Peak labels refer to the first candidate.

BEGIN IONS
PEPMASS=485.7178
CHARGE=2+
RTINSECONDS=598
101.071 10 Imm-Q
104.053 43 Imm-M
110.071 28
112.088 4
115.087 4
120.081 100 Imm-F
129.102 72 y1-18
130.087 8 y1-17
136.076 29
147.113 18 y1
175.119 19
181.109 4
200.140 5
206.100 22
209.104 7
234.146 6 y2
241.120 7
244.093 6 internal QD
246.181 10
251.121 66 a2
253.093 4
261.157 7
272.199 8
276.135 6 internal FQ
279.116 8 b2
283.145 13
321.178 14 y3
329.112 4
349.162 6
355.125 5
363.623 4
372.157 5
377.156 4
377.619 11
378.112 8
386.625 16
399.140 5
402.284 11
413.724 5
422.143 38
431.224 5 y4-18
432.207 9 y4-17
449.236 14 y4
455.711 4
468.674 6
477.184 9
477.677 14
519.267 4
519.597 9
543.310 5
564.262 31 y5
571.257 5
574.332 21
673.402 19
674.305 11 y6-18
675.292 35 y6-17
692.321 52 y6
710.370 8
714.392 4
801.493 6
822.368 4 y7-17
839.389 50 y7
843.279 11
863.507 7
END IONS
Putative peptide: MFQDQSSK (prob. 0.99)
Elemental formula: C40H63N11O15S
Mass error: -1.6 ppm
Bonds covered: 7 of 7
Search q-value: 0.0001
From protein: ATP-dependent Clp protease proteolytic subunit (clpP, B2UQZ2)
Position in protein: 1-8
Protein's organism: Akkermansia muciniphila
Neutral mass: 969.421 Da
Order not shown by the fragments: none
Probable co-eluting peptide: FYAHDENSTAKVGDKVR, charge 4, m/z 484.99; its peaks: y1 175.119, y3 402.284, y5 574.332, y6 673.402, y7 801.493

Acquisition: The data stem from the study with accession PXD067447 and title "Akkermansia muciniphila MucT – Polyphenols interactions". Biological source: Akkermansia muciniphila ATCC BAA-835. The enzyme used for digestion was trypsin. The spectra come from Orbitrap Exploris 480, and fragmentation was by HCD.